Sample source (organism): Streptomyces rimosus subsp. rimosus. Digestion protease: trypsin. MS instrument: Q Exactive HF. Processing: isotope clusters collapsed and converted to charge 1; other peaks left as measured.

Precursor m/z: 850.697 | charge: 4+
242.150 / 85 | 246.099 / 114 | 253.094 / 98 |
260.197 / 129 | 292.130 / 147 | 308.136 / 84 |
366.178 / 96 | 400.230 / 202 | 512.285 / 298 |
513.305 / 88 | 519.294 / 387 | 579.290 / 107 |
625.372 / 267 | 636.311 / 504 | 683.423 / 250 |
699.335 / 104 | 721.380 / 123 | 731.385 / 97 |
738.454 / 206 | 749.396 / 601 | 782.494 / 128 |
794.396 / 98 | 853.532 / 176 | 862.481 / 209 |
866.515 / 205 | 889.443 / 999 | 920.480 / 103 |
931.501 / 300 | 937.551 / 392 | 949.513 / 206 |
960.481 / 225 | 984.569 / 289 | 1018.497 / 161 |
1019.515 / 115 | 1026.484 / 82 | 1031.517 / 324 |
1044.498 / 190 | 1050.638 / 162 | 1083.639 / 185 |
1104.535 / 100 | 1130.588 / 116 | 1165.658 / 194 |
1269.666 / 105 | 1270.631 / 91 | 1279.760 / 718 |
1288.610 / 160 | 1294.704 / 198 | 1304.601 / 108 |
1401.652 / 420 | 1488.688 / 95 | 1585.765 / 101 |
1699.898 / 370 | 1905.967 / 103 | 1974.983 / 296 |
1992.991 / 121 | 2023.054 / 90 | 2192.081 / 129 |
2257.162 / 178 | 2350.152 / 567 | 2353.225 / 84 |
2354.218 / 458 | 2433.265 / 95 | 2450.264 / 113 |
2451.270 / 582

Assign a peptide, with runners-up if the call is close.
HSTPGVGLISPPPHHDIYSIEDLAQLIHDLK
Confidence: 0.99

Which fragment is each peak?
260.197: y2, 512.285: y4, 625.372: y5, 738.454: y6, 866.515: y7, 937.551: y8, 1050.638: y9, 1165.658: y10, 1294.704: y11, 2023.054: y17, 2257.162: y19, 2354.218: y20, 2451.270: y21, 1269.666: y22++, 579.290: b6, 636.311: b7, 749.396: b8, 862.481: b9, 949.513: b10, 1905.967: b18, 1992.991: b19, 2350.152: b22, 2433.265: y21-H2O, 308.136: b3-H2O, 731.385: b8-H2O, 931.501: b10-H2O, 1974.983: b19-H2O, 242.150: internal QL, 253.094: internal HD, 366.178: internal HDI

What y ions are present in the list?
y2, y4, y5, y6, y7, y8, y9, y10, y11, y17, y19, y20, y21 and y22.

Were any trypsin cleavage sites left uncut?
There are none.

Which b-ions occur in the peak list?
b6, b7, b8, b9, b10, b18, b19 and b22.